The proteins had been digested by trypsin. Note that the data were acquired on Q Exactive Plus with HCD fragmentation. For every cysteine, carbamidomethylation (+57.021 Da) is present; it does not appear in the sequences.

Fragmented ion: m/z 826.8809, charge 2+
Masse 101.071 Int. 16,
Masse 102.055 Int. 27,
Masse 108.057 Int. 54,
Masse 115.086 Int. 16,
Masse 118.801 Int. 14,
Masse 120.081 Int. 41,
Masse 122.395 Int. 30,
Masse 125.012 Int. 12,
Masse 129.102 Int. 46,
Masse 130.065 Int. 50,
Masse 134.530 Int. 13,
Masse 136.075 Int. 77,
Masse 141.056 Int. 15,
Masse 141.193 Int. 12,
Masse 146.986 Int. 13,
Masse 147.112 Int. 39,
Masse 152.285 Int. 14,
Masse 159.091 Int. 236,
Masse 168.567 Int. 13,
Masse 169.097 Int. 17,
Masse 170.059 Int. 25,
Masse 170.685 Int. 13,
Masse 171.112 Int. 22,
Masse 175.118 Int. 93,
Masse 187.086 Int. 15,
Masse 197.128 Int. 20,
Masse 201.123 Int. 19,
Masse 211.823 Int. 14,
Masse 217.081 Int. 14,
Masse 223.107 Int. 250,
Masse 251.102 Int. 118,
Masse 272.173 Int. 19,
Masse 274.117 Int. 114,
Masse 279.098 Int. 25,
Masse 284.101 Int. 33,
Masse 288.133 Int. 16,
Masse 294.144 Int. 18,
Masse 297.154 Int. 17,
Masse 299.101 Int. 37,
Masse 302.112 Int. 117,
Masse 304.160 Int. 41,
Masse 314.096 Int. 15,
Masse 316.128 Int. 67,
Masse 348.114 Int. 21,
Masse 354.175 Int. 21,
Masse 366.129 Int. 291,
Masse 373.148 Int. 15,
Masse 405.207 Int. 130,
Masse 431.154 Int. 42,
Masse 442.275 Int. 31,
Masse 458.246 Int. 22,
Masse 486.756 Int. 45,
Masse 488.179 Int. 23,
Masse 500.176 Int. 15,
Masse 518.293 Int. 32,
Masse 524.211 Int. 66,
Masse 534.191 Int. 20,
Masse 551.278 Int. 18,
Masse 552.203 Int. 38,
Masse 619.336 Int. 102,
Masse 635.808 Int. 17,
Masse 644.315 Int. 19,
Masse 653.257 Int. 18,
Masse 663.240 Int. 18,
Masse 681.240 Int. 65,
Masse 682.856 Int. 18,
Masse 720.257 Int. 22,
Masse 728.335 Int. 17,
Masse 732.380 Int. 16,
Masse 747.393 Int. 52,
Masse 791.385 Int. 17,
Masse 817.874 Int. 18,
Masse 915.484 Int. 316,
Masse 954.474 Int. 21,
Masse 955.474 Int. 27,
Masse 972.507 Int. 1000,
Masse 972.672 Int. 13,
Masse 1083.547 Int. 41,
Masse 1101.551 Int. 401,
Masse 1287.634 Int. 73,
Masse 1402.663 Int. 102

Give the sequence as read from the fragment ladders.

The precursor is at m/z 826.8809, its charge is 2+, and its neutral mass is 1651.747 Da.

y ladder, read from the C-terminal end, beginning with water plus a proton (19.018):
y1 175.118: +156.100 = R
y2 304.160: +129.042 = E
y3 405.207: +101.047 = T
y4 518.293: +113.086 = L/I
y5 619.336: +101.043 = T
y6 747.393: +128.057 = Q
y8 915.484: +168.091 = a gap that fits A + P (order open)
y9 972.507: +57.023 = G
y10 1101.551: +129.044 = E
y11 1287.634: +186.083 = W
y12 1402.663: +115.029 = D
The whole peptide (MH+) lies 250.09 above the last y ion, matching a gap that fits S + Y (order open)

Stepping through the b ions from the N-terminus, beginning from a proton (1.007):
b2 251.102: +250.095 = a gap that fits S + Y (order open)
b3 366.129: +115.027 = D
b4 552.203: +186.074 = W
b5 681.240: +129.037 = E

Together the steps give [250.095]DWEG[168.091]QTLTER, with each open stretch written as its mass. Mass does not tell L from I, so L stands for either.

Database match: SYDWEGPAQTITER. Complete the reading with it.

250.095: SY, 250.095 by calculation
168.091: PA, 168.090 by calculation
The whole peptide comes to 1651.748 Da, against 1651.747 measured.

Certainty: 99%
Peaks accounted for: 175.12 -> y1; 304.16 -> y2; 405.21 -> y3; 518.29 -> y4; 619.34 -> y5; 747.39 -> y6; 915.48 -> y8; 458.25 -> y8(2+); 972.51 -> y9; 486.76 -> y9(2+); 1101.55 -> y10; 551.28 -> y10(2+); 1287.63 -> y11; 644.32 -> y11(2+); 1402.66 -> y12; 251.10 -> b2; 366.13 -> b3; 552.20 -> b4; 681.24 -> b5; 955.47 -> y9-17; 1083.55 -> y10-18; 635.81 -> y11-17(2+); 348.11 -> b3-18; 534.19 -> b4-18; 663.24 -> b5-18; 720.26 -> b6-18; 223.11 -> a2; 524.21 -> a4; 653.26 -> a5; 817.87 -> parent-18(2+); 169.10 -> int(PA); 274.12 -> int(DW-28); 279.10 -> int(YD); 288.13 -> int(WE-28); 297.15 -> int(PAQ); 302.11 -> int(DW); 316.13 -> int(WE); 354.18 -> int(GPAQ); 373.15 -> int(WEG); 431.15 -> int(DWE); 488.18 -> int(DWEG); 101.07 -> imm. Q; 102.06 -> imm. E; 136.08 -> imm. Y; 159.09 -> imm. W